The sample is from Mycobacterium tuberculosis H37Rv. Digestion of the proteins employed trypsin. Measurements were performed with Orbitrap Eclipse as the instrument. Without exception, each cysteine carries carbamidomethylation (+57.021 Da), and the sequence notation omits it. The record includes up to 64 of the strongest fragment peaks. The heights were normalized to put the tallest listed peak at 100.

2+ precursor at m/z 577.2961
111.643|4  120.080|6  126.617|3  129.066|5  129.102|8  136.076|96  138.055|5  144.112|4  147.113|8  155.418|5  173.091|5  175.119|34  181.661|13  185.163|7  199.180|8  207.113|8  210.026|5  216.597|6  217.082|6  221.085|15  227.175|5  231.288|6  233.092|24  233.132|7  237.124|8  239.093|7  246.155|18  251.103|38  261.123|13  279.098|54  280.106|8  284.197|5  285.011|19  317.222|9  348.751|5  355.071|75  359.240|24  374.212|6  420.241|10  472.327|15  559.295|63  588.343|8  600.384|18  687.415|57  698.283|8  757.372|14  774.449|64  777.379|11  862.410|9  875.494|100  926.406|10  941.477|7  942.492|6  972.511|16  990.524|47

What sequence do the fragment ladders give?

The precursor has m/z 577.2961 and charge 2+, which gives a neutral mass of 1152.578 Da.

Start at 19.018 (water plus a proton) and follow the y series from the C-terminus:
y1 175.119: +156.101 = R
y2 246.155: +71.036 = A
y3 359.240: +113.085 = L/I
y4 472.327: +113.087 = L/I
y5 600.384: +128.057 = Q
y6 687.415: +87.031 = S
y7 774.449: +87.034 = S
y8 875.494: +101.045 = T
y9 990.524: +115.030 = D
Last y -> MH+ (whole peptide): 163.06 = Y

This spectrum was matched to YDTSSQILAR, which has a computed mass of 1152.578 Da. The mass differences alone cannot distinguish L from I.

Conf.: 99%
Ions assigned:
  136.076 imm. Y
  175.119 y1
  199.180 IL-CO internal
  217.082 DT internal
  227.175 IL internal
  246.155 y2
  251.103 a2
  279.098 b2
  359.240 y3
  472.327 y4
  600.384 y5
  687.415 y6
  774.449 y7
  875.494 y8
  972.511 y9-H2O
  990.524 y9